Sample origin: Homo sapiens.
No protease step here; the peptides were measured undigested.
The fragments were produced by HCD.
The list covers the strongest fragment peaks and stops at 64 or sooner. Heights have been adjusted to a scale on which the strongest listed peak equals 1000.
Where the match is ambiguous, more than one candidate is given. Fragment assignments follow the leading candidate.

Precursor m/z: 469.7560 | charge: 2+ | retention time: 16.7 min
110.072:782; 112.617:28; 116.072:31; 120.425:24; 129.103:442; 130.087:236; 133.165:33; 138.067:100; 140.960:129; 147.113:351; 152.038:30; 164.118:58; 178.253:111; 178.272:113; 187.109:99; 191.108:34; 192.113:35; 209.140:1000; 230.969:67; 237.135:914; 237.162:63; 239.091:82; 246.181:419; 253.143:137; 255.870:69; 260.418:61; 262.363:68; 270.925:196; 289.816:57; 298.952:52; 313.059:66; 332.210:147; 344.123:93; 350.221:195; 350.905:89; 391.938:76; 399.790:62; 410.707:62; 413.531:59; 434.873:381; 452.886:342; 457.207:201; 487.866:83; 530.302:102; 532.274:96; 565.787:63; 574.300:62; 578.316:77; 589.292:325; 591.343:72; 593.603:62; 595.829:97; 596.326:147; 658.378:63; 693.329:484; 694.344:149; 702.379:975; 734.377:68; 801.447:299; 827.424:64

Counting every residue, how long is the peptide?
Residue count: 9.

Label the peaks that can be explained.
a2 209.140 | y7 702.379 | b2 237.135 | imm. H 110.072 | b7 693.329 | y1-H2O 129.103 | y2 246.181 | y1 147.113 | y6 589.292 | y8 801.447 | y1-NH3 130.087 | b3 350.221 | b3-H2O 332.210 | y5 532.274 | internal-GGND 344.123

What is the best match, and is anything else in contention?
HVIGGNDVK
Match confidence: almost certain

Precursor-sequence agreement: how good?
Theoretical m/z 469.7563; mass error -0.7 ppm.

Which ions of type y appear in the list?
y1, y2, y5, y6, y7 and y8.

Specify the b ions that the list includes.
b2, b3 and b7.

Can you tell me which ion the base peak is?
m/z 209.140 = a2; the first 2 residues (HV), charge 1+, minus CO.